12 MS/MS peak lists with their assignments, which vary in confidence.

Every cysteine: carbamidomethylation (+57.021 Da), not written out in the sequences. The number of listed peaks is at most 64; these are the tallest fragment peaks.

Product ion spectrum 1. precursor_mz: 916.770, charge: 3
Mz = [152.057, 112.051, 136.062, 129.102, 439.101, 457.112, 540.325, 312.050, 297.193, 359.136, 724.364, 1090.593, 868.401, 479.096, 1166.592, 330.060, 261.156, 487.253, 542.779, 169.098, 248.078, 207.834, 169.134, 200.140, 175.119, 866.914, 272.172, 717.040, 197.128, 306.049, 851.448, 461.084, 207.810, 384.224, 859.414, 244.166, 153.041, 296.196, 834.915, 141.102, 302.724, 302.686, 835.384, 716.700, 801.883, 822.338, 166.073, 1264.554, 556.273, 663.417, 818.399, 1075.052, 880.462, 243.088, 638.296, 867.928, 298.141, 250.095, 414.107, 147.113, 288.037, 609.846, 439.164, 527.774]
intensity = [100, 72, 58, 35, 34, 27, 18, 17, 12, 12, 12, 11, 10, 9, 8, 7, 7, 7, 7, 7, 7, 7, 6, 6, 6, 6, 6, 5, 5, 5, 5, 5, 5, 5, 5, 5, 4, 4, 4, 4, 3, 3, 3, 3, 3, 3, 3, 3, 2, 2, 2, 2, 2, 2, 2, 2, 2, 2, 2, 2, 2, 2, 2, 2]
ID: RKTAT[Phospho]PAEEAEPAKPVVAPAS[Phospho]PENK (70%) / RKT[Phospho]ATPAEEAEPAKPVVAPAS[Phospho]PENK (20%)
The fragments leave the site open.
Measured neutral mass: 2747.288 Da
Fragment ions, taking the likeliest candidate: y(1) (147.113); y(2) (261.156); y(4) (487.253); y(7) (822.338); b(5) (638.296); b(11) (1264.554); y(1)-H2O (129.102); y(5)-H3PO4 (556.273); y(7)-H3PO4 (724.364); y(11)-H3PO4 (1090.593); y(12)-H3PO4++ (609.846); b(5)-H3PO4 (540.325); b(11)-H3PO4 (1166.592)

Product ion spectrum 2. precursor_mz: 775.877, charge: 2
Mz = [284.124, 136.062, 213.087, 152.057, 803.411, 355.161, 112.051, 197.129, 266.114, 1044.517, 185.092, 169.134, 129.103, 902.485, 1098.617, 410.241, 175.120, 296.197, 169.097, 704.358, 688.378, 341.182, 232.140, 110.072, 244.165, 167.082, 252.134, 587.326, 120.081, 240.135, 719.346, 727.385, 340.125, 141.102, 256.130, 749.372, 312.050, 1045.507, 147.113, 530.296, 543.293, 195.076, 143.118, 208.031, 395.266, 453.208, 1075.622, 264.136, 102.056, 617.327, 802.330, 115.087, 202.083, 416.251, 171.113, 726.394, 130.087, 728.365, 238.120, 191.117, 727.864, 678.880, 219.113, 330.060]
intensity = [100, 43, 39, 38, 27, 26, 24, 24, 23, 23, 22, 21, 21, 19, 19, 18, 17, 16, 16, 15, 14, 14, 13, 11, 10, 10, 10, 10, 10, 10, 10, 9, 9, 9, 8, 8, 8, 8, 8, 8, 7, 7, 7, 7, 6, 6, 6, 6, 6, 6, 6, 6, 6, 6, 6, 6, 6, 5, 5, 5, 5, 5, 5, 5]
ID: DPAAPVVVSSNS[Phospho]VTK (70%) / DPAAPVVVSSNSVT[Phospho]K (25%)
The fragments leave the site open.
Measured neutral mass: 1549.739 Da
Fragment ions, taking the likeliest candidate: y(1) (147.113); y(7) (802.330); b(2) (213.087); b(3) (284.124); b(4) (355.161); y(1)-H2O (129.103); y(1)-NH3 (130.087); y(4)-H3PO4 (416.251); y(5)-H3PO4 (530.296); y(6)-H3PO4 (617.327); y(7)-H3PO4 (704.358); y(11)-H3PO4 (1098.617); b(2)-H2O (195.076); b(3)-H2O (266.114); a(2) (185.092); a(3) (256.130); PAA internal (240.135); PVV internal (296.197); PVVV internal (395.266)

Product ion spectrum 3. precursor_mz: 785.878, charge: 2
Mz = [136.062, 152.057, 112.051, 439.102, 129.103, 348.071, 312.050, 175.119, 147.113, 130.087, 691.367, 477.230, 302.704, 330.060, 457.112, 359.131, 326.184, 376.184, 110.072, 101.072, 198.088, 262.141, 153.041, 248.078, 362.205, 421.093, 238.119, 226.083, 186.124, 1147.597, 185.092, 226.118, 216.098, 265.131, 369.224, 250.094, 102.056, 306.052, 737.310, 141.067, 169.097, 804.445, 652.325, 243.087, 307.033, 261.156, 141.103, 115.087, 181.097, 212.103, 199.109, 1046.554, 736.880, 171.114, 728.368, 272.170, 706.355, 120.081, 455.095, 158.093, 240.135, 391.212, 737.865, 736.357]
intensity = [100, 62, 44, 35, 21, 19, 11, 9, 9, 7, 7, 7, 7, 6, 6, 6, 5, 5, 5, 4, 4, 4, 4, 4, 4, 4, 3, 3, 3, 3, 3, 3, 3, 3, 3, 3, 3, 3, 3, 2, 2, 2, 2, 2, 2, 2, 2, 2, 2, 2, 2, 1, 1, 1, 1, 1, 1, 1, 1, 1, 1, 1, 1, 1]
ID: GT[Phospho]GKTNQITITNDK (70%) / GTGKT[Phospho]NQITITNDK (20%)
The fragments leave the site open.
Measured neutral mass: 1569.741 Da
Fragment ions, taking the likeliest candidate: y(1) (147.113); y(2) (262.141); y(3) (376.184); y(4) (477.230); y(6) (691.367); y(7) (804.445); y(9) (1046.554); y(10) (1147.597); y(1)-H2O (129.103); y(1)-NH3 (130.087); b(2)-H3PO4 (141.067); b(3)-H3PO4 (198.088); b(4)-H3PO4 (326.184); precursor-H3PO4++ (736.880); Imm-Q (101.072)

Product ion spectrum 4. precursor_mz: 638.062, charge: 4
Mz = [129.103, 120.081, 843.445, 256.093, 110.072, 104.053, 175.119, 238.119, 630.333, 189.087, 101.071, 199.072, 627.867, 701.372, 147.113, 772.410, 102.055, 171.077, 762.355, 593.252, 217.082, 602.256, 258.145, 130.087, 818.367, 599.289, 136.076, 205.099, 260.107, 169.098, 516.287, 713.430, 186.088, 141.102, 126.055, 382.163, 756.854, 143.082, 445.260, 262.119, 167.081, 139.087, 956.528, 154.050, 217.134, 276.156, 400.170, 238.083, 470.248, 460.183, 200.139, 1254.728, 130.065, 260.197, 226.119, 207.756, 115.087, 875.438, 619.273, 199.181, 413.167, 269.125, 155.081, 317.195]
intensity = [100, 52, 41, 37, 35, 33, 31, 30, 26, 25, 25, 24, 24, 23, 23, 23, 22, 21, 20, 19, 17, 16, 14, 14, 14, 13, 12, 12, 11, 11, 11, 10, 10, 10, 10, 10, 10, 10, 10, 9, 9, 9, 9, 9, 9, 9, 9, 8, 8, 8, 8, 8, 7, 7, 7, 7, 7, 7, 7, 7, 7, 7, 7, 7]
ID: ANT[Phospho]ISHVDTTTMQLIAAANAQAAR (35%) / ANTIS[Phospho]HVDTTTMQLIAAANAQAAR (25%) / ANTISHVDT[Phospho]TTMQLIAAANAQAAR (10%) / ANTISHVDTT[Phospho]TMQLIAAANAQAAR (10%) / none of these (20%)
The fragments leave the site open.
Measured neutral mass: 2548.219 Da
Fragment ions, taking the likeliest candidate: y(1) (175.119); y(3) (317.195); y(4) (445.260); y(5) (516.287); y(6) (630.333); y(7) (701.372); y(8) (772.410); y(9) (843.445); y(10) (956.528); b(2) (186.088); y(10)-NH3++ (470.248); b(3)-H3PO4 (269.125); b(11)-H2O++ (602.256); Imm-Q (101.071); Imm-M (104.053); Imm-H (110.072)

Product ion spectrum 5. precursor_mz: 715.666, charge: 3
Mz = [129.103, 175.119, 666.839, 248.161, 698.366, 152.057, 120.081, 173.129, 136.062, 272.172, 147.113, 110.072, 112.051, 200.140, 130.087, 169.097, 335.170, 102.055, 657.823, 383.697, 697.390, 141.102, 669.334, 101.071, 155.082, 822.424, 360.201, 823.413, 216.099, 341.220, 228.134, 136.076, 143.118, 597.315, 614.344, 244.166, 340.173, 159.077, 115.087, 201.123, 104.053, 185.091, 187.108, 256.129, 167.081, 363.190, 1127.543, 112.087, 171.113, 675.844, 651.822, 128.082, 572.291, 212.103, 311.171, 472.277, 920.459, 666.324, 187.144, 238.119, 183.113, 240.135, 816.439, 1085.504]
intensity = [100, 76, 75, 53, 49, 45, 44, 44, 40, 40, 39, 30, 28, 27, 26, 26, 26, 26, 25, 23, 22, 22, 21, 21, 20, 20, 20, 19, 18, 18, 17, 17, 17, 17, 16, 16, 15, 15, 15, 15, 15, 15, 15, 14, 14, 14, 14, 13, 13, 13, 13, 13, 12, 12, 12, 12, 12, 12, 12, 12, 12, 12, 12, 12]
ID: VLS[Phospho]RPESNFDPGPPPDGGAR (50%) / VLSRPES[Phospho]NFDPGPPPDGGAR (40%)
The fragments leave the site open.
Measured neutral mass: 2143.976 Da
Fragment ions, taking the likeliest candidate: y(1) (175.119); y(4) (360.201); y(5)++ (238.119); y(7) (669.334); y(7)++ (335.170); y(8)++ (383.697); y(9) (823.413); y(10) (920.459); b(10)-H3PO4 (1127.543); Imm-E (102.055); Imm-R-NH3 (112.087); Imm-F (120.081)

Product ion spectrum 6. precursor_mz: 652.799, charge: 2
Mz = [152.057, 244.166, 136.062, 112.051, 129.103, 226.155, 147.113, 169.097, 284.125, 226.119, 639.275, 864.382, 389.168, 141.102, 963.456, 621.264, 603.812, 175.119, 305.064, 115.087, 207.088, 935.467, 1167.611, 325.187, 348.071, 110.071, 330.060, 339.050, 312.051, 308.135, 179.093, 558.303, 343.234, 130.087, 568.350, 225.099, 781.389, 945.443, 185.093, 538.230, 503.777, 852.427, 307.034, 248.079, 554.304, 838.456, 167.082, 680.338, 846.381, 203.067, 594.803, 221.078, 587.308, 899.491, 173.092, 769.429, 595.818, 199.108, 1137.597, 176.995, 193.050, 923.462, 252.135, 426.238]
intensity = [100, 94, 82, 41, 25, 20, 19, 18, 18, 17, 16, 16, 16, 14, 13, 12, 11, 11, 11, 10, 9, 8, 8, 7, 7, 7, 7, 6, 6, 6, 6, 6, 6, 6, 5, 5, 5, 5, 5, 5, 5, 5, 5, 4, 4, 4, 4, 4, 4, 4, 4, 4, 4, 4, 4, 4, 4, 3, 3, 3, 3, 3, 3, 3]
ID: S[Phospho]HTTETPQVPK (95%)
Monoisotopic mass: 1303.5809 Da
Backbone bonds with an ion: 7 of 10
Measured neutral mass: 1303.583 Da
Fragment ions: y(1) (147.113); y(2) (244.166); y(3) (343.234); y(5) (568.350); y(8) (899.491); y(10) (1137.597); b(2) (305.064); y(1)-H2O (129.103); y(1)-NH3 (130.087); y(2)-H2O (226.155); b(2)-H3PO4 (207.088); b(3)-H3PO4 (308.135); b(5)-H3PO4 (538.230); b(6)-H3PO4 (639.275); b(8)-H3PO4 (864.382); b(9)-H3PO4 (963.456); precursor-H3PO4++ (603.812); PQV internal (325.187); TPQV internal (426.238); Imm-H (110.071)

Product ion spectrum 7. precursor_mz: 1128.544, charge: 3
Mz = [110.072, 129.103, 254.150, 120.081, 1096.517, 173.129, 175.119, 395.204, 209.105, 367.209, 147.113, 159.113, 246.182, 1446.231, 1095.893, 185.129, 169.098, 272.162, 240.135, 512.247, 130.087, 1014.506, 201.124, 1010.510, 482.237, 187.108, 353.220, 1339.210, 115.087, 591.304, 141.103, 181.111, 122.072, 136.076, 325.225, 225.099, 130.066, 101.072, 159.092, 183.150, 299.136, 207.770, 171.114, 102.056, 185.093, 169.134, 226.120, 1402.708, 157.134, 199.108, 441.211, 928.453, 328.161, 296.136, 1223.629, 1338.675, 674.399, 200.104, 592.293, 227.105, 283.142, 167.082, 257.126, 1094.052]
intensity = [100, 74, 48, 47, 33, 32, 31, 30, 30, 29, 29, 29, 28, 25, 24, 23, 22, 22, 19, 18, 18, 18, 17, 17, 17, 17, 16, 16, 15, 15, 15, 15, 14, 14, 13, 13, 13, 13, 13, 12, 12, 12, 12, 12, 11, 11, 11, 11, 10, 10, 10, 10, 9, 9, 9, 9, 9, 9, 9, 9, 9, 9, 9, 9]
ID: SVAHSQTEAGSLIAERPRPES[Phospho]NPQAVTEDVK (45%) / SVAHSQTEAGS[Phospho]LIAERPRPESNPQAVTEDVK (30%) / SVAHSQT[Phospho]EAGSLIAERPRPESNPQAVTEDVK (10%) / none of these (15%)
The fragments leave the site open.
Measured neutral mass: 3382.610 Da
Fragment ions, taking the likeliest candidate: y(1) (147.113); y(2) (246.182); y(3)++ (181.111); y(5) (591.304); b(2) (187.108); b(4) (395.204); b(5) (482.237); y(1)-H2O (129.103); y(1)-NH3 (130.087); y(25)-H3PO4++ (1338.675); y(26)-H3PO4++ (1402.708); y(27)-H3PO4++ (1446.231); b(2)-H2O (169.098); b(3)-H2O (240.135); a(2) (159.113); a(4) (367.209); precursor-H3PO4+++ (1095.893); AVT-H2O internal (254.150); AVT internal (272.162); AHS internal (296.136); Imm-Q (101.072); Imm-E (102.056); Imm-H (110.072)

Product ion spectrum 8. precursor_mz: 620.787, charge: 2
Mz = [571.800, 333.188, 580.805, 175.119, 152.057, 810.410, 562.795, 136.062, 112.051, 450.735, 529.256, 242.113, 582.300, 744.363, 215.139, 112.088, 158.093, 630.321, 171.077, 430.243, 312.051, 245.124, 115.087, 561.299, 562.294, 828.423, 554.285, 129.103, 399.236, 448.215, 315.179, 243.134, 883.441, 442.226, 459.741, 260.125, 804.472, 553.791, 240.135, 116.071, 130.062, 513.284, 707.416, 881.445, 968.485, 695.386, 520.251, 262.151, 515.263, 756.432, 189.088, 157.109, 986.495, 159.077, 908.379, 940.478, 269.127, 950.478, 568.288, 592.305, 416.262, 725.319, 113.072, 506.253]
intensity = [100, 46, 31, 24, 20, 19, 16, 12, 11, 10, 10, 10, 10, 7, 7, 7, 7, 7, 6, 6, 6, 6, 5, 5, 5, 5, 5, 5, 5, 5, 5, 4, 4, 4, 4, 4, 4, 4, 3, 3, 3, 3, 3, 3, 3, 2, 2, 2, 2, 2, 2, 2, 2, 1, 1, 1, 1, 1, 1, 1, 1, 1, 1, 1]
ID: LERNS[Phospho]LDASR (99%)
Monoisotopic mass: 1239.5609 Da
Backbone bonds with an ion: 7 of 9
Measured neutral mass: 1239.559 Da
Fragment ions: y(1) (175.119); y(2) (262.151); y(3) (333.188); y(4) (448.215); y(5) (561.299); b(2) (243.134); b(3) (399.236); b(7) (908.379); y(1)-H2O (157.109); y(1)-NH3 (158.093); y(2)-NH3 (245.124); y(3)-H2O (315.179); y(6)-H3PO4 (630.321); y(7)-H3PO4 (744.363); y(8)-H3PO4++ (450.735); b(5)-H3PO4 (582.300); b(6)-H3PO4 (695.386); b(7)-H3PO4 (810.410); b(8)-H3PO4 (881.445); b(9)-H3PO4 (968.485); a(2) (215.139); precursor-H3PO4++ (571.800); AS internal (159.077); Imm-R-NH3 (112.088)

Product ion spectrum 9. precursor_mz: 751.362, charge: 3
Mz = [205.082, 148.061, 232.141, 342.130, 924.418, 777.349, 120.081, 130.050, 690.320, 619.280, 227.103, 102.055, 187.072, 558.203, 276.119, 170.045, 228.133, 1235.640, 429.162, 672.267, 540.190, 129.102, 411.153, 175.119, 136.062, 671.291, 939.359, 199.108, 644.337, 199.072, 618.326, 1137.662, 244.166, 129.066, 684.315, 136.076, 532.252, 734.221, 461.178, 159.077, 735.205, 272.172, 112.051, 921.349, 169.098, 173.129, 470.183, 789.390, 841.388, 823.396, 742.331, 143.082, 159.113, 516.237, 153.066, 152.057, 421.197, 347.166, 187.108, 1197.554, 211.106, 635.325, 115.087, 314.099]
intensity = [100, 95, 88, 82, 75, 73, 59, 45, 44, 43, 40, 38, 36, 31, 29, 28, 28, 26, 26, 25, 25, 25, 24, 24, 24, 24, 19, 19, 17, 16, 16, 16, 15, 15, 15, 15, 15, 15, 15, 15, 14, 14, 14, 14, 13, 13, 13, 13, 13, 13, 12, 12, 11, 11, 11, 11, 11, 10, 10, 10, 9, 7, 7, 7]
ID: LNAKKTDLT[Phospho]AVPEDSELAAGE (75%) / LNAKKT[Phospho]DLTAVPEDSELAAGE (15%)
The fragments leave the site open.
Measured neutral mass: 2251.064 Da
Fragment ions, taking the likeliest candidate: y(1) (148.061); y(2) (205.082); y(3) (276.119); b(2) (228.133); b(11) (1235.640); b(11)++ (618.326); y(1)-H2O (130.050); y(2)-H2O (187.072); b(2)-NH3 (211.106); b(11)-H3PO4 (1137.662); b(15)-H2O++ (823.396); PED internal (342.130); PEDS internal (429.162); PEDSE internal (558.203); PEDSEL internal (671.291); Imm-E (102.055)

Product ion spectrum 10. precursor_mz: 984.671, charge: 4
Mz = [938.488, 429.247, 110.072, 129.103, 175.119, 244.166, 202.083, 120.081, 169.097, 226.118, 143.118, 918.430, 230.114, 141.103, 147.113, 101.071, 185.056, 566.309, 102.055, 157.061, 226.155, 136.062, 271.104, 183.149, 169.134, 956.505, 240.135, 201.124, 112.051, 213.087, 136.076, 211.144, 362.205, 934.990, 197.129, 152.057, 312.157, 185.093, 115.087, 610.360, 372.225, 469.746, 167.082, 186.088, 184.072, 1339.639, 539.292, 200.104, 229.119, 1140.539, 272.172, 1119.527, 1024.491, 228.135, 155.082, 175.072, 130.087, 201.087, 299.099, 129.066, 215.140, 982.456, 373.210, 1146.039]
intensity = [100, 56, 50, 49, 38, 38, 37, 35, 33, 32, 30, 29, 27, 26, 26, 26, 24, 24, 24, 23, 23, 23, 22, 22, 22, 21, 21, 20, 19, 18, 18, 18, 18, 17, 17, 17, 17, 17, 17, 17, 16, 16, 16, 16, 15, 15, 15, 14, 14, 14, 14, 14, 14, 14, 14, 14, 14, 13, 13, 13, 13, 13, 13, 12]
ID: SNSNDS[Phospho]T[Phospho]GIARPVDAPAASNASSHEAQSDPQFHGPQK (10%) / SNS[Phospho]NDS[Phospho]TGIARPVDAPAASNASSHEAQSDPQFHGPQK (10%) / SNSNDS[Phospho]TGIARPVDAPAASNASS[Phospho]HEAQSDPQFHGPQK (10%) / SNSNDS[Phospho]TGIARPVDAPAAS[Phospho]NASSHEAQSDPQFHGPQK (10%) / none of these (60%)
The fragments leave the site open.
Measured neutral mass: 3934.655 Da
Fragment ions, taking the likeliest candidate: y(1) (147.113); y(3) (372.225); y(4) (429.247); y(5) (566.309); y(8) (938.488); y(8)++ (469.746); y(10) (1140.539); y(12) (1339.639); y(22)++ (1146.039); b(2) (202.083); y(1)-H2O (129.103); y(1)-NH3 (130.087); b(2)-H2O (184.072); b(2)-NH3 (185.056); b(3)-H2O (271.104); AAS internal (230.114); APA internal (240.135); PVD internal (312.157); Imm-Q (101.071); Imm-E (102.055); Imm-H (110.072); Imm-F (120.081)

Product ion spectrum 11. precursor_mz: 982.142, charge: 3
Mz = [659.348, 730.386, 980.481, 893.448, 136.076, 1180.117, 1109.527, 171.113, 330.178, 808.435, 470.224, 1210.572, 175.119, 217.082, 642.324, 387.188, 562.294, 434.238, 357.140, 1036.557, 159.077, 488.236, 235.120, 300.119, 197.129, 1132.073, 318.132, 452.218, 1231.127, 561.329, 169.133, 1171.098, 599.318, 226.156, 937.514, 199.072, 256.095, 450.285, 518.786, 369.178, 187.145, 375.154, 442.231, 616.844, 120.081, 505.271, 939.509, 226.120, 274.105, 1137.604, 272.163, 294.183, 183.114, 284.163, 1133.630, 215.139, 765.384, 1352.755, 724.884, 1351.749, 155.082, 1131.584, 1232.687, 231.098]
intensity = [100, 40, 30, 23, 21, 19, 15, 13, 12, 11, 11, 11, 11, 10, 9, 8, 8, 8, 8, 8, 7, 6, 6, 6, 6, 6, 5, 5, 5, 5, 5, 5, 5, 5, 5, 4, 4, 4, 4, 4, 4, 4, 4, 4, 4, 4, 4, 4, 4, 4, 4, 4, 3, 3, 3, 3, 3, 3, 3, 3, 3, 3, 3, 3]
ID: LGTDTPPVRPVSAYS[Phospho]LTESYAPGAGTTR (60%) / LGTDTPPVRPVS[Phospho]AYSLTESYAPGAGTTR (35%)
The fragments leave the site open.
Measured neutral mass: 2943.404 Da
Fragment ions, taking the likeliest candidate: y(1) (175.119); y(4) (434.238); y(5) (505.271); y(6) (562.294); y(7) (659.348); y(7)++ (330.178); y(8) (730.386); y(9) (893.448); y(10) (980.481); y(11) (1109.527); y(12) (1210.572); b(2) (171.113); b(3) (272.163); b(4) (387.188); b(5) (488.236); b(9) (937.514); b(11) (1133.630); y(7)-NH3 (642.324); y(22)-H3PO4++ (1131.584); y(23)-H3PO4++ (1180.117); b(4)-H2O (369.178); b(5)-H2O (470.224); PG internal (155.082); GT internal (159.077); PV-CO internal (169.133); LT-CO internal (187.145); PV internal (197.129); TD-H2O internal (199.072); LT internal (215.139); TD internal (217.082); APG internal (226.120); TE internal (231.098); GTD-H2O internal (256.095); GTD internal (274.105); PVS internal (284.163); PPV internal (294.183); TDT-H2O internal (300.119); TDT internal (318.132); GTDT internal (375.154); PPVR internal (450.285); Imm-Y (136.076)

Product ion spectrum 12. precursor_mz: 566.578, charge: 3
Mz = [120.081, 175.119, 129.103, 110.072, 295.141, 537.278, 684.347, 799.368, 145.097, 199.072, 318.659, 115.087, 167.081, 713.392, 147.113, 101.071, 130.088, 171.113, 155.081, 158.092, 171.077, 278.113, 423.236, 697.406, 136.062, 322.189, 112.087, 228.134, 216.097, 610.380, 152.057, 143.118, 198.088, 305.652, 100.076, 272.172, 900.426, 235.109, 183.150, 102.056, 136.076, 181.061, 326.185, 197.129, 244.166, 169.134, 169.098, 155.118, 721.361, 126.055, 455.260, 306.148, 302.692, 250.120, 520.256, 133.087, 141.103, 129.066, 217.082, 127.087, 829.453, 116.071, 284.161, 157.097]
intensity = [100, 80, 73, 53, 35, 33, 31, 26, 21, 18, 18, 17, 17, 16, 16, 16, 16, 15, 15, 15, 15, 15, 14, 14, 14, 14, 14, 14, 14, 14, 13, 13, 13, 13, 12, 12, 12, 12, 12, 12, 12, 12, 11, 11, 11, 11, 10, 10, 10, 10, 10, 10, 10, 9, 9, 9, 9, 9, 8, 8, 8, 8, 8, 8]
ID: QSSNTS[Phospho]LTDFNTFR (35%) / QSS[Phospho]NTSLTDFNTFR (30%) / QSSNT[Phospho]SLTDFNTFR (25%)
The fragments leave the site open.
Measured neutral mass: 1696.712 Da
Fragment ions, taking the likeliest candidate: y(1) (175.119); y(2) (322.189); y(3) (423.236); y(4) (537.278); y(5) (684.347); y(6) (799.368); y(7) (900.426); b(2) (216.097); y(1)-NH3 (158.092); y(4)-NH3 (520.256); b(2)-H2O (198.088); b(2)-NH3 (199.072); a(1) (101.071); Imm-R-NH3 (112.087); Imm-F (120.081)

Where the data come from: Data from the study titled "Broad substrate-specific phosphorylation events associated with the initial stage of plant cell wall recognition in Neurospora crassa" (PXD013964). Organism(s): Neurospora crassa. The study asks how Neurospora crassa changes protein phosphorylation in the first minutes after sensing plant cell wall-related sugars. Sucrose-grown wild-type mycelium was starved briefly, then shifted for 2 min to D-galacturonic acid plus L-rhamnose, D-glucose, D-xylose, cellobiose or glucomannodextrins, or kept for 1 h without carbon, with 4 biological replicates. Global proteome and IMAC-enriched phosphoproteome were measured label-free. Protein cleavage by trypsin. The experiment used Q Exactive as its mass spectrometer.